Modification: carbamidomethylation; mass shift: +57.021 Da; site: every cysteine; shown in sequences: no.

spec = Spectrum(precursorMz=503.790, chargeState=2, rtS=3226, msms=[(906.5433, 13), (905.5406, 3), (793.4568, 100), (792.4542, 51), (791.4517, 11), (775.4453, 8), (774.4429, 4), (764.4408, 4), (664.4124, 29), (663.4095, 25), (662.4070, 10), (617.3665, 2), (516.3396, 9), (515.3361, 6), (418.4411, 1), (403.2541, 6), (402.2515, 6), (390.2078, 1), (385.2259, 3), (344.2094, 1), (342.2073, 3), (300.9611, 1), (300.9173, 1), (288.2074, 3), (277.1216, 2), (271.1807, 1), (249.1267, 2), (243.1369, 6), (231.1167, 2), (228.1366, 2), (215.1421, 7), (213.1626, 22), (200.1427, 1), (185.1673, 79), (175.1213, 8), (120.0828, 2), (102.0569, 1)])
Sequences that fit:
#1 LEFDLITR, 0.85
Modified residues: none
Matched intensity: 7%
Bonds covered: 3 of 7
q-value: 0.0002
Source protein: Type III restriction-modification system DNA endonuclease res (hsdR, A0A1Z5AXF8)
Residues: 633-640
Observed mass: 1005.565 Da
Interpreted peaks: 175.1213 = y(1); 617.3665 = y(5); 764.4408 = y(6); 243.1369 = b(2); 390.2078 = b(3); 215.1421 = a(2); 102.0569 = E immonium; 120.0828 = F immonium
Another precursor seems to contribute: VIEFINIR (2+, m/z 502.31): 213.1626 = b(2); 288.2074 = y(2); 342.2073 = b(3); 402.2515 = y(3); 515.3361 = y(4); 662.4070 = y(5); 791.4517 = y(6)

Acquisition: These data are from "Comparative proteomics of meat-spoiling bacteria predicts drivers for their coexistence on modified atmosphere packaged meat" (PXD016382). Sample conditions: material: bacterial cells; medium: meat simulation medium; time: exponential growth phase. The digest was prepared with trypsin. Instrument used: Q Exactive HF-X. Fragmentation used: HCD.